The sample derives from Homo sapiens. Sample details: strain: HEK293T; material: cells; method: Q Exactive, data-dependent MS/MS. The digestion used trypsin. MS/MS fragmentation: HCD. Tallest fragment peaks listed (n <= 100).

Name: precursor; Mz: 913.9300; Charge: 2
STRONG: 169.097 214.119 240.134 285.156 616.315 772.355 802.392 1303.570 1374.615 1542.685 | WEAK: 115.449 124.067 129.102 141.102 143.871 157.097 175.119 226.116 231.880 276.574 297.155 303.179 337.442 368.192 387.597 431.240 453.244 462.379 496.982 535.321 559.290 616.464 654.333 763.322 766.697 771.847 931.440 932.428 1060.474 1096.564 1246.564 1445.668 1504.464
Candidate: (+43.01)-LGAPAAGGEEEWGQQQR
Chance of being right: 0.99
Formula: C76H115N25O28 | Mass error: +6.1 ppm | Bond coverage: 15 of 16 | Source protein: Protein HEXIM1 (HEXIM1, O94992) | Protein positions: 130-146 | Observed mass: 1825.845 Da | Stretches of unproven order: G8-E9
Peak assignments: 129.102 = a1 | 141.102 = AP-CO internal | 157.097 = b1 | 169.097 = AP internal | 175.119 = y1 | 214.119 = b2 | 240.134 = APA internal | 285.156 = b3 | 297.155 = GAPA internal | 303.179 = y2 | 431.240 = y3 | 453.244 = b5 | 559.290 = y4 | 616.315 = y5 | 771.847 = y14^2 | 772.355 = y14^2 isotope | 802.392 = y6 | 931.440 = y7 | 1060.474 = y8 | 1246.564 = y10 | 1303.570 = y11 | 1374.615 = y12 | 1445.668 = y13 | 1542.685 = y14